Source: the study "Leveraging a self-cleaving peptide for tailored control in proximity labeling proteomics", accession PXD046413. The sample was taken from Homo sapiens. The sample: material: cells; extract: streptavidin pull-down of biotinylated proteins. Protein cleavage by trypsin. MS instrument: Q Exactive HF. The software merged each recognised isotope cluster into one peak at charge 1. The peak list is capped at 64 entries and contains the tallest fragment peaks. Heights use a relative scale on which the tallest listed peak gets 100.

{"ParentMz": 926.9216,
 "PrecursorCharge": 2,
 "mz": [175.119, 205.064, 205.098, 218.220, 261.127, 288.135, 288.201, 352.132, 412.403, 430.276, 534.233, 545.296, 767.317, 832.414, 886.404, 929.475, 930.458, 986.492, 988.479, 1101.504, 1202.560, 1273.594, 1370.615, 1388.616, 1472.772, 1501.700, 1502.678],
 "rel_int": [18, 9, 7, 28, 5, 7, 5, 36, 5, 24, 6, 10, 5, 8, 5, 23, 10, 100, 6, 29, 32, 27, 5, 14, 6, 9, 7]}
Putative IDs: {"FGM[Oxidation]LDATDGPGTEDAALR": "confident, 99%"}
PTMs: oxidation on M3
Chemical formula: C77H121N21O30S
Calculated mass: 1851.8309 Da
Precursor error: -1.2 ppm
Intensity explained: 83%
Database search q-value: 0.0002
Species: Homo sapiens
Observed mass: 1851.829 Da
Residues whose order the peaks leave open: F1-G2, G11-E13
Identified fragments: y1 = 175.119, int(GM[Oxidation]) = 205.064, b2 = 205.098, int(M[Oxidation]L) = 261.127, b3-CH4SO = 288.135, y2 = 288.201, b3 = 352.132, y4 = 430.276, y5 = 545.296, y8 = 832.414, y9 = 929.475, y10 = 986.492, y11 = 1101.504, y12 = 1202.560, y13 = 1273.594, y14-H2O = 1370.615, y14 = 1388.616, y15 = 1501.700